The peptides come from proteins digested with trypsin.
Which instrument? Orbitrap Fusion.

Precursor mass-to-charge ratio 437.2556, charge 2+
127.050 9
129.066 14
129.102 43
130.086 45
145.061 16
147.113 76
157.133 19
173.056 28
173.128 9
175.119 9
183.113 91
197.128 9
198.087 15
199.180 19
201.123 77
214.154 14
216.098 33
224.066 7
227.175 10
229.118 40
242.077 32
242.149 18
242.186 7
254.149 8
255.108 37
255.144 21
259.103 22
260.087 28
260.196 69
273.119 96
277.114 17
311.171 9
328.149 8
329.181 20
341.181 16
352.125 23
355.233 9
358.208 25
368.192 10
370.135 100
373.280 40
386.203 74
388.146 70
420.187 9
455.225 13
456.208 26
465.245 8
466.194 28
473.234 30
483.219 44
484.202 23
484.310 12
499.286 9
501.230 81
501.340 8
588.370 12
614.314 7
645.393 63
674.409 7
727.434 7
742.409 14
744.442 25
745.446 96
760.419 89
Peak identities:
  129.102 y1-H2O
  130.086 y1-NH3
  147.113 y1
  201.123 a2
  229.118 b2
  242.077 DGS-H2O internal
  242.186 y2-H2O
  255.108 GSQ-H2O internal
  260.087 DGS internal
  260.196 y2
  273.119 GSQ internal
  311.171 SQL-H2O internal
  329.181 SQL internal
  355.233 QLI internal
  373.280 y3
  386.203 GSQL internal
  388.146 DGSQ internal
  473.234 a5
  483.219 b5-H2O
  484.202 b5-NH3
  484.310 y4-NH3
  501.230 b5
  501.340 y4
  588.370 y5
  614.314 b6
  645.393 y6
  742.409 y7-H2O
  760.419 y7
What it could be:
  LDGSQLIK [almost certain]
Intensity explained: 59%
Observed mass: 872.497 Da